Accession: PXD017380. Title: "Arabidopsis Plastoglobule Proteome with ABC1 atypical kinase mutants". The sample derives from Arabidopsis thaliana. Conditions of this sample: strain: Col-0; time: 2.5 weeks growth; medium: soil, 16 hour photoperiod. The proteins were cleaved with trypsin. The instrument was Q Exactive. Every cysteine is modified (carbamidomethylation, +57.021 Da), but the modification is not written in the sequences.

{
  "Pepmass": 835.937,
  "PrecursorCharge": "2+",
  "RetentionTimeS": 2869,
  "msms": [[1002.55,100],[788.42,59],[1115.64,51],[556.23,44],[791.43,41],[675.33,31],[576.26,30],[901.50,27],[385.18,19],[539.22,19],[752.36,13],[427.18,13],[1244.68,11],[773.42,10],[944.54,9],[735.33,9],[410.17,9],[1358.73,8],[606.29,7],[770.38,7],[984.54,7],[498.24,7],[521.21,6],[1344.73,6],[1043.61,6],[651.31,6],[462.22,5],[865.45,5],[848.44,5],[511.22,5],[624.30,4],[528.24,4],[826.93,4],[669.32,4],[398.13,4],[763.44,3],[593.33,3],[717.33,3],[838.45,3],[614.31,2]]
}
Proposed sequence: [+27.9949]-IGNNEITILVNDAEK
Posterior probability: 0.35
Not ruled out: nothing close
Peak labels:
410.17,b4-NH3
462.22,y4
539.22,b5-NH3
556.23,b5
576.26,y5
651.31,b6-H2O
669.32,b6
675.33,y6
752.36,b7-H2O
770.38,b7
788.42,y7
826.93,p-H2O 2+
865.45,b8-H2O
901.50,y8
984.54,y9-H2O
1002.55,y9
1115.64,y10
1244.68,y11
1358.73,y12